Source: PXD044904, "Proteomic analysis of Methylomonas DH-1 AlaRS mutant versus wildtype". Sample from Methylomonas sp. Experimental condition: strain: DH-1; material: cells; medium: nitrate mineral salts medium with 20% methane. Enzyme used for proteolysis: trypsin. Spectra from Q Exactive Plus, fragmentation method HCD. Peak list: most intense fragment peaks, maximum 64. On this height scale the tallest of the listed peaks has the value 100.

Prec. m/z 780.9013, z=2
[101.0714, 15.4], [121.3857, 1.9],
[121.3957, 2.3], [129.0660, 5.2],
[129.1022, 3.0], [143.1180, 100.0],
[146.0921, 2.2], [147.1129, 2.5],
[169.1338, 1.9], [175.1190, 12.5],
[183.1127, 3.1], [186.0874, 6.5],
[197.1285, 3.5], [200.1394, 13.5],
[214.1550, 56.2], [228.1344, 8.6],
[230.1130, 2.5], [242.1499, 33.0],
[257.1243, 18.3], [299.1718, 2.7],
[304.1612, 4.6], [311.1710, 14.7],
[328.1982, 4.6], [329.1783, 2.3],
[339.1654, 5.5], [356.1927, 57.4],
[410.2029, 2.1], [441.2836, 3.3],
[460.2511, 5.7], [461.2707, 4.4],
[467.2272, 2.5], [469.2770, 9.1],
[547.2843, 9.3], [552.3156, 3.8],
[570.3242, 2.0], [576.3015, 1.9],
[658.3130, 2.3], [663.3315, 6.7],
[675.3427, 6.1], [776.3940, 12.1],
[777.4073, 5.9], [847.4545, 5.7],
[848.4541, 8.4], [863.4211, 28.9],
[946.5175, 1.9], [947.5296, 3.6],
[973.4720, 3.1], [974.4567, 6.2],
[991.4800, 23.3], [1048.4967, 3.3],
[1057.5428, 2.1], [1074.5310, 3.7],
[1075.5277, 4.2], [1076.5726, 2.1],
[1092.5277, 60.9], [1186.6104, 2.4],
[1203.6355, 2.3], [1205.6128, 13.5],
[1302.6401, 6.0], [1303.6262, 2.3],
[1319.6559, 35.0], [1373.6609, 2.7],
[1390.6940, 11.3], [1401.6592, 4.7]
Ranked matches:
  [Carbamidomethyl]-LANITQSTQSGVER 0.75
  anything else 0.25
Precursor neutral mass: 1559.788 Da
Assigned peaks: 101.0714 -> Q immonium; 143.1180 -> a1; 175.1190 -> y1; 186.0874 -> int AN; 200.1394 -> int NI-CO; 214.1550 -> a2; 228.1344 -> int NI; 230.1130 -> int TQ; 242.1499 -> b2; 299.1718 -> int ANI; 304.1612 -> y2; 328.1982 -> a3; 339.1654 -> b3-NH3; 356.1927 -> b3; 441.2836 -> a4; 460.2511 -> y4; 469.2770 -> b4; 547.2843 -> y5; 552.3156 -> b5-H2O; 570.3242 -> b5; 658.3130 -> y6-NH3; 675.3427 -> y6; 776.3940 -> y7; 863.4211 -> y8; 973.4720 -> y9-H2O; 974.4567 -> y9-NH3; 991.4800 -> y9; 1092.5277 -> y10; 1205.6128 -> y11; 1302.6401 -> y12-NH3; 1319.6559 -> y12; 1373.6609 -> y13-NH3; 1390.6940 -> y13